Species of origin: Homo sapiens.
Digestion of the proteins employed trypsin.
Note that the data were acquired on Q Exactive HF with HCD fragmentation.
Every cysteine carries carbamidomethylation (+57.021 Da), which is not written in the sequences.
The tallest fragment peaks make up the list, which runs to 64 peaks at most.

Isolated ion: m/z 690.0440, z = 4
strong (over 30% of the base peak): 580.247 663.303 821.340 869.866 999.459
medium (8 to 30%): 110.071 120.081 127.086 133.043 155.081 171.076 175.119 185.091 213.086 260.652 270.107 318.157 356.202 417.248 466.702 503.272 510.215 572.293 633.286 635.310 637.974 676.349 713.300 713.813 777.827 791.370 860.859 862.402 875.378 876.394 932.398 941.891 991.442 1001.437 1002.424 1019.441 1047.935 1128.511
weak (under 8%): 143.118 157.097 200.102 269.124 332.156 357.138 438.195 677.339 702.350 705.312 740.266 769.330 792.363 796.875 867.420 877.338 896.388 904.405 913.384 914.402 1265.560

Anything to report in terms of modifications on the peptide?
Modifications to report: none.

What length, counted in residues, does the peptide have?
Peptide length = 23 residues.

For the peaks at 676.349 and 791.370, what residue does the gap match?
The gap comes to 115.021. The residue that fits is aspartate (D), residue mass 115.027.

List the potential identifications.
AQRFCPDGSPSECHEHADCVLER
Conf.: 0.99

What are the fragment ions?
110.07 (immonium H), 120.08 (immonium F), 133.04 (immonium C(cam)), 157.10 (int(SP-CO)), 175.12 (y1), 185.09 (int(SP)), 200.10 (b2), 213.09 (int(PD)), 270.11 (int(PDG)), 332.16 (b5^2+), 356.20 (b3), 357.14 (int(PDGS)), 417.25 (y3), 438.20 (b7^2+), 466.70 (b8^2+), 503.27 (b4), 510.22 (b9^2+), 580.25 (y14^3+), 633.29 (y10^2+), 635.31 (a5), 663.30 (b5), 676.35 (y5), 713.30 (y11^2+), 740.27 (int(PSECHE)), 777.83 (y12^2+), 791.37 (y6), 821.34 (y13^2+), 860.86 (y14-H2O^2+), 862.40 (y7), 869.87 (y14^2+), 875.38 (b7), 904.41 (a8), 913.38 (y15^2+), 914.40 (b8-H2O), 932.40 (b8), 941.89 (y16^2+), 991.44 (a9), 999.46 (y8), 1001.44 (b9-H2O), 1002.42 (b9-NH3), 1019.44 (b9), 1047.94 (y18^2+), 1128.51 (y9), 1265.56 (y10)

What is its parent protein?
Cartilage oligomeric matrix protein (COMP, P49747), residues 225 to 247.

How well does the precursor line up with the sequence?
Calculated m/z: 690.0445; error: -0.8 ppm.

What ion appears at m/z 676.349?
m/z 676.349 is assigned as y5, that is, the last 5 residues (CVLER), charge 1+.

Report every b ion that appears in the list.
b2, b3, b4, b5, b7, b8 and b9.